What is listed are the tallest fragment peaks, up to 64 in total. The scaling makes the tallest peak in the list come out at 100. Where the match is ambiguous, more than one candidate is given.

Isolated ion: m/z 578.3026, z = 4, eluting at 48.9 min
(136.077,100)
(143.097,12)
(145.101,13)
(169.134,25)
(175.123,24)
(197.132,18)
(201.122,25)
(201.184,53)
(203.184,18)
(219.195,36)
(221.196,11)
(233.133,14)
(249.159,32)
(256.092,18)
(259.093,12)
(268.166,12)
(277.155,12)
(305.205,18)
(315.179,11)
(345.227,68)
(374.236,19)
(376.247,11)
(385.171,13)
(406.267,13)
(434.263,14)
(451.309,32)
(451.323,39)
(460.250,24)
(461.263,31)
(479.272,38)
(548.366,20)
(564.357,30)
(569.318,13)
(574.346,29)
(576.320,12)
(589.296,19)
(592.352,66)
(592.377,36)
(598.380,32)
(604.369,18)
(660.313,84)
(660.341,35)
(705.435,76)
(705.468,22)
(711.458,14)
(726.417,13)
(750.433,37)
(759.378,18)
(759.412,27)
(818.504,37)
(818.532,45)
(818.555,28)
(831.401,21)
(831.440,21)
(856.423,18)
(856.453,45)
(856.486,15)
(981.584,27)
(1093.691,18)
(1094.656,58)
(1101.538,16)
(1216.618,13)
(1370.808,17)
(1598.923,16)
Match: [iTRAQ8plex]-SSLLLYIDGTSPVAEDIGR
Estimated probability: 0.99
Calculated monoisotopic mass: 2309.2421 Da
Taxon: Arachis hypogaea
Observed mass: 2309.181 Da
Residues whose order the peaks leave open: S1-S2, G9-S11, I17-R19
Fragment assignments: y3 at 345.227, y4 at 460.250, y5 at 589.296, y6 at 660.341, y7 at 759.412, y8 at 856.453, y11 at 1101.538, b2 at 479.272, b3 at 592.352, b4 at 705.435, b5 at 818.532, b6 at 981.584, b7 at 1094.656, b2-H2O at 461.263, b3-H2O at 574.346, a3 at 564.357, int. SL at 201.122, int. LY-CO at 249.159, int. PVA at 268.166, int. LY at 277.155, immonium Y at 136.077

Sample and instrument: Material from Arachis hypogaea was analysed. Conditions of this sample: run type: fraction series; material: shell; extract: high-pH reversed-phase peptide fraction; itraq channels: mixed treatment conditions. Proteins were cut into peptides with trypsin. Spectra were acquired on TripleTOF 5600.